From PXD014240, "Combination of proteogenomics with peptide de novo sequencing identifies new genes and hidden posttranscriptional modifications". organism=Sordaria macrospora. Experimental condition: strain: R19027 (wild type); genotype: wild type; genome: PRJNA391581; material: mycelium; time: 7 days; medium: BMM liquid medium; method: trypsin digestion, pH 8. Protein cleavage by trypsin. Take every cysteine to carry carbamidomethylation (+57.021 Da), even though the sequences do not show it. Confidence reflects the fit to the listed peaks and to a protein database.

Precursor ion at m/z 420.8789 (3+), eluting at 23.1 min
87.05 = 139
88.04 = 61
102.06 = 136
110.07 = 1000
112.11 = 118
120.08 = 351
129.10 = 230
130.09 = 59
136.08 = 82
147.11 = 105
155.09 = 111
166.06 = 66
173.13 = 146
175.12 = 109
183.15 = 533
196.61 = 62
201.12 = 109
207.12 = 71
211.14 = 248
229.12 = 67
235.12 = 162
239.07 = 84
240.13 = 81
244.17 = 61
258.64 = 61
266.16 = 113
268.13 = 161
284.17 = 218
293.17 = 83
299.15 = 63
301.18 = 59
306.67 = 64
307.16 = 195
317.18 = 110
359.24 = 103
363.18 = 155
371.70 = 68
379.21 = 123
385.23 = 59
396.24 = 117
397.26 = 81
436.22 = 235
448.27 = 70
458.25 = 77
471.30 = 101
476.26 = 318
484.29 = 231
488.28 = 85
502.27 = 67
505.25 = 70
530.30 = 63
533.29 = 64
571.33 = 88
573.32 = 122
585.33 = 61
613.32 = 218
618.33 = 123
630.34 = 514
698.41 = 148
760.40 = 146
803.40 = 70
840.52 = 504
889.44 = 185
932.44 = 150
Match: NGTVEEFSIHK 0.99
Formula: C55H85N15O19
Backbone bonds with an ion: 6 of 10
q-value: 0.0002
Species: Sordaria macrospora
Peak assignments: {"y1": 147.11, "y2": 284.17, "y3": 397.26, "y4": 484.29, "y6": 760.40, "y7": 889.44, "y1-H2O": 129.10, "y1-NH3": 130.09, "y2-H2O": 266.16, "y6-H2O++": 371.70, "y7-H2O++": 436.22, "a1": 87.05, "E immonium": 102.06, "H immonium": 110.07, "F immonium": 120.08}